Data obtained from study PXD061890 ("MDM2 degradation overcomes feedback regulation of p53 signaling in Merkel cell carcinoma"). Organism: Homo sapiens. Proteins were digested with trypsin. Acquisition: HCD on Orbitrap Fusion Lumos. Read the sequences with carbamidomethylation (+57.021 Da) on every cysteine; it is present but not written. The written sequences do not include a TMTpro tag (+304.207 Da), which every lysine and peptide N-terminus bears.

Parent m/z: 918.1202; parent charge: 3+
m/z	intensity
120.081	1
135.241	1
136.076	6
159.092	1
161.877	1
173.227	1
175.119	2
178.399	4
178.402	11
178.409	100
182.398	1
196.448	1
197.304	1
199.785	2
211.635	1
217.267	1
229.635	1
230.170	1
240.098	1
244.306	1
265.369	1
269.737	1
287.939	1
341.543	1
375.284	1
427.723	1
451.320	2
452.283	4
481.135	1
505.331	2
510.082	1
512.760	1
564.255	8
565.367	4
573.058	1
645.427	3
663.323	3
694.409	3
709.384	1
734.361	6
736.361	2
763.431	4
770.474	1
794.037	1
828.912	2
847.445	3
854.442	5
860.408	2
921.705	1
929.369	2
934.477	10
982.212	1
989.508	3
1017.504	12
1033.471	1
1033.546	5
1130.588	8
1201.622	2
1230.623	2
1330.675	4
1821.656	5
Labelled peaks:
y1: 175.12
y5: 564.26
y6: 663.32
y7: 734.36
y8: 847.45
y9: 934.48
y10: 1033.55
b1: 452.28
b2: 565.37
b3: 694.41
b4: 854.44
b5: 1017.50
b6: 1130.59
b7: 1201.62
b8: 1330.68
y12-CH4SO: 1230.62
a5: 989.51
imm. F: 120.08
imm. Y: 136.08
Top candidate: FIECYIAEQNM(+15.99)VSIAVGCATR
How sure: 99%
Modifications: oxidation on M11
Formula: C112[13C]7H191N29[15N]2O37S3
Theoretical neutral mass: 2751.3355 Da
Mass error: +1.2 ppm
Explained intensity: 35%
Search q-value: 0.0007
Source protein: Transketolase (TKT, P29401)
Species: Homo sapiens
Precursor neutral mass: 2751.339 Da